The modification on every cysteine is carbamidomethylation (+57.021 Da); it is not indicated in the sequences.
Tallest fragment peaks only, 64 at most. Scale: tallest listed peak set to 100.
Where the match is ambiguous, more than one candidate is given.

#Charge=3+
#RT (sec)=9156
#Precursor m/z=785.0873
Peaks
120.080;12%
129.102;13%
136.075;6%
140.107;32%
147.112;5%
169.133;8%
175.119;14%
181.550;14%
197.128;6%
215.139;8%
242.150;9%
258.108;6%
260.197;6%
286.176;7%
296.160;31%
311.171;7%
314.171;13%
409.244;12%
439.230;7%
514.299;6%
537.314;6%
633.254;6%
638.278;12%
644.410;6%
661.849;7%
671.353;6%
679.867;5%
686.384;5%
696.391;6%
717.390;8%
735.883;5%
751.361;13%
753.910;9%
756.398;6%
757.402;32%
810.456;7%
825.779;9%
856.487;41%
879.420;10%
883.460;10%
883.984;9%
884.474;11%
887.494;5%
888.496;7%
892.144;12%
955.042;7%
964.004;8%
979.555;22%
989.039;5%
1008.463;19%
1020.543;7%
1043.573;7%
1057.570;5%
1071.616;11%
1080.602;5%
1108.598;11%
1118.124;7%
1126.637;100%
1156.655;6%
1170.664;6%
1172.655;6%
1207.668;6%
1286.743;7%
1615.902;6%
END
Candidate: EK[+56.0262]LCFLDK[+56.0262]VEPHATIAEIK [good]
Modified residues: propionylation on K2 and propionylation on K8
Elemental formula: C107H173N25O32S
Monoisotopic mass: 2352.2399 Da
Precursor error: +0.1 ppm
Intensity explained: 25%
Bonds covered: 11 of 18
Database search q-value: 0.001
Protein: Very-long-chain enoyl-CoA reductase (TECR, Q9NZ01)
Protein positions: 15-33
Organism: Homo sapiens
Measured neutral mass: 2352.240 Da
Residues whose order the peaks leave open: E1-K2, P11-E17
Marked peaks:
- 296.160: b(2)-18
- 979.555: y(9)
- 129.102: y(1)-18
- 314.171: b(2)
- 409.244: b(3)-18
- 120.080: immonium F
- 1108.598: y(10)
- 883.984: y(15)(2+)
- 753.910: y(13)(2+)
- 964.004: y(16)(2+)
- 286.176: a(2)
- 810.456: y(14)(2+)
- 1020.543: y(17)(2+)
- 1207.668: y(11)
- 260.197: y(2)
- 696.391: y(12)(2+)
- 147.112: y(1)

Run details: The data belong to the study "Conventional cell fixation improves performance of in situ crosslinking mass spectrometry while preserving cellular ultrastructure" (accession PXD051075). The study's record names Escherichia coli and Homo sapiens. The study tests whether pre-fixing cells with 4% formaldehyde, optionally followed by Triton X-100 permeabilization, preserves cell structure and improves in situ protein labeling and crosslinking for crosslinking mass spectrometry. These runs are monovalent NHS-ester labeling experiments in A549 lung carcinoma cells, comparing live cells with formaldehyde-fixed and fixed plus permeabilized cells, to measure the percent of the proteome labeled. Recorded for this sample: strain: A549; material: cells; treatment: 4% formaldehyde fixation; dose: 1 mM labeling reagent; time: 30 min labeling; medium: Ham's F-12K with 10% FBS. Protease for the digest: trypsin. Which instrument and fragmentation? Orbitrap Eclipse and HCD.